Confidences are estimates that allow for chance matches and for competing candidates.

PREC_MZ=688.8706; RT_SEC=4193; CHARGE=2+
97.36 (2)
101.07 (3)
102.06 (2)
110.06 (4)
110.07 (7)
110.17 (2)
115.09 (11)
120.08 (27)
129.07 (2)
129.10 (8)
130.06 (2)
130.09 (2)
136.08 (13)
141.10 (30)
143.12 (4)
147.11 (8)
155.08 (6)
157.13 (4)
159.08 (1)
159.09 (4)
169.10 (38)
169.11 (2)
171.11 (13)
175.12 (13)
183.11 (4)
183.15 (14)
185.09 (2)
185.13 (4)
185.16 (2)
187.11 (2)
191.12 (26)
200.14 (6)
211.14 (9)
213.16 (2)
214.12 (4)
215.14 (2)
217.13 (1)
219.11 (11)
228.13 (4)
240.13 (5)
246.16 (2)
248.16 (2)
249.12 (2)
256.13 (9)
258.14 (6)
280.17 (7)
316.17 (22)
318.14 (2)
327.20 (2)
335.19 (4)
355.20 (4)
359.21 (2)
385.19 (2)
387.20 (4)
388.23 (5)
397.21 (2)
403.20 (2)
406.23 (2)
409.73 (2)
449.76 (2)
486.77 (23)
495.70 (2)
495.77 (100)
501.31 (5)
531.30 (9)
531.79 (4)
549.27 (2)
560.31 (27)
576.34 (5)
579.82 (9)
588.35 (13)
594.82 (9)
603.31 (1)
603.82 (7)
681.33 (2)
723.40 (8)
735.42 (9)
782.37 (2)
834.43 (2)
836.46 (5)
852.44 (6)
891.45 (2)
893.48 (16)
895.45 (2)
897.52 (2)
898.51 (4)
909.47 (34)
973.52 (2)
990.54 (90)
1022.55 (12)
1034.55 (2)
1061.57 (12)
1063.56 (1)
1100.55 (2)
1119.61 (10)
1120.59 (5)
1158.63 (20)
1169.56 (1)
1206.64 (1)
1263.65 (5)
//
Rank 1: AFPAPGTFSLAAAR, 99%
PTMs: none | Theoretical neutral mass: 1375.7248 Da | Mass error: +1.3 ppm | Matched intensity: 61% | Cleavages seen: 11 of 13 | Organism: Paracoccus denitrificans | Neutral mass: 1375.727 Da | Residues the ladder does not order: A1-F2
Fragment ions: y10²⁺ at 495.77, y10 at 990.54, internal-PA at 169.10, internal-PA-CO at 141.10, Imm-F at 120.08, a2 at 191.12, y10-H2O²⁺ at 486.77, b3 at 316.17, y12 at 1158.63, y9 at 893.48, y6 at 588.35, y1 at 175.12, y11 at 1061.57, b2 at 219.11, y7 at 735.42, y11²⁺ at 531.30, internal-PGT at 256.13, y12²⁺ at 579.82, internal-PG at 155.08, y8 at 836.46, y5 at 501.31, y4 at 388.23, b4 at 387.20, internal-LA at 185.13, internal-LA-CO at 157.13, internal-AAA at 214.12, y8-H2O²⁺ at 409.73, y7-H2O²⁺ at 359.21, internal-LAAA at 327.20, y2 at 246.16, internal-TF at 249.12, internal-PGTF at 403.20, internal-PGTFSL at 603.31, internal-GT at 159.08
Probably co-isolated: IGSPLGEFGLASTK (2+, m/z 688.87): y1 at 147.11, b2 at 171.11, y2 at 248.16, b3 at 258.14, y3 at 335.19, b4 at 355.20, y4 at 406.23, y6 at 576.34, y7 at 723.40, y8 at 852.44, y9 at 909.47, y10 at 1022.55, y11 at 1119.61, y13 at 1263.65

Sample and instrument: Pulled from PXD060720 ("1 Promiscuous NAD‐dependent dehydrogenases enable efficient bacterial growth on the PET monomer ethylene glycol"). Biological source: Paracoccus denitrificans SD1. Recorded for this sample: material: cells. Proteolysis: trypsin. Data were collected with HCD fragmentation on Orbitrap Exploris 480.